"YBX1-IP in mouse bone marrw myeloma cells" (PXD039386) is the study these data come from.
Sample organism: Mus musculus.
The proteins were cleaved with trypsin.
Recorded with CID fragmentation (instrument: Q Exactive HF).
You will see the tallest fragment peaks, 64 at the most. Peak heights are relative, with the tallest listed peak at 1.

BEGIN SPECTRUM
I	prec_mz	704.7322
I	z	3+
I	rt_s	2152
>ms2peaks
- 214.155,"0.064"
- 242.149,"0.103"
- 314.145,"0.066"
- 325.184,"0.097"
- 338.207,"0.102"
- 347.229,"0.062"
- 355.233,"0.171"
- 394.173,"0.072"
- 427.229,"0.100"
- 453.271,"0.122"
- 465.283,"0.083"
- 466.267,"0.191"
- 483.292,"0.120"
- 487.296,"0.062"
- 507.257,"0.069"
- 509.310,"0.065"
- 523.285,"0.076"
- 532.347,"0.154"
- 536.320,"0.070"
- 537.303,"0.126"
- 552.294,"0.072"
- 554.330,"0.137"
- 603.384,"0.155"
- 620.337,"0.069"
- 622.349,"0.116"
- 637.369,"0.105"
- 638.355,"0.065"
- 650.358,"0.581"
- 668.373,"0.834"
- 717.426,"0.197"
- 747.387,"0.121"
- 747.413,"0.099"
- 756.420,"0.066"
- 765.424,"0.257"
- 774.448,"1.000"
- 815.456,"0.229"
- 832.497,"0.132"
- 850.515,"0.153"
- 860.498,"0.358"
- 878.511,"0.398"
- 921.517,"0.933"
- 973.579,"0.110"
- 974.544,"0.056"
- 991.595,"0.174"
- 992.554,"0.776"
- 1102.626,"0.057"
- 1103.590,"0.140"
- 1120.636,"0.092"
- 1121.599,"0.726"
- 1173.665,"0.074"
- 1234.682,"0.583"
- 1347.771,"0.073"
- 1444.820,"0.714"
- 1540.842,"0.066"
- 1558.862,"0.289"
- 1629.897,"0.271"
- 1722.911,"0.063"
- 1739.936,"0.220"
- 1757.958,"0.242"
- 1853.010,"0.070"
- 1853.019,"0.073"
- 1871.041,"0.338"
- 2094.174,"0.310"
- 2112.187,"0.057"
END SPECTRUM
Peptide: QLLQANPILEAFGNAK(cam)TVK (highly likely, 90%)
Modifications: carbamidomethylation on K16
Precursor error: +0.4 ppm
Matched intensity: 88%
Bond coverage: 15 of 18
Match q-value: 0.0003
Precursor neutral mass: 2111.175 Da
Residues whose order the peaks leave open: Q1-L2, T17-K19
Marked peaks: 347.229 [y(3)] | 532.347 [y(4)] | 603.384 [y(5)] | 717.426 [y(6)] | 774.448 [y(7)] | 921.517 [y(8)] | 992.554 [y(9)] | 1121.599 [y(10)] | 1234.682 [y(11)] | 1347.771 [y(12)] | 1444.820 [y(13)] | 1558.862 [y(14)] | 1629.897 [y(15)] | 815.456 [y(15) 2+] | 1757.958 [y(16)] | 1871.041 [y(17)] | 242.149 [b(2)] | 355.233 [b(3)] | 483.292 [b(4)] | 554.330 [b(5)] | 668.373 [b(6)] | 765.424 [b(7)] | 878.511 [b(8)] | 991.595 [b(9)] | 1120.636 [b(10)] | 974.544 [y(9)-H2O] | 552.294 [y(10)-H2O 2+] | 1540.842 [y(14)-H2O] | 1739.936 [y(16)-H2O] | 1853.019 [y(17)-H2O] | 338.207 [b(3)-NH3] | 465.283 [b(4)-H2O] | 466.267 [b(4)-NH3] | 536.320 [b(5)-H2O] | 537.303 [b(5)-NH3] | 650.358 [b(6)-H2O] | 747.413 [b(7)-H2O] | 860.498 [b(8)-H2O] | 973.579 [b(9)-H2O] | 1102.626 [b(10)-H2O] | 1173.665 [b(11)-H2O] | 214.155 [a(2)] | 850.515 [a(8)] | 2112.187 [parent] | 314.145 [internal QAN] | 427.229 [internal LQAN] | 453.271 [internal PILE]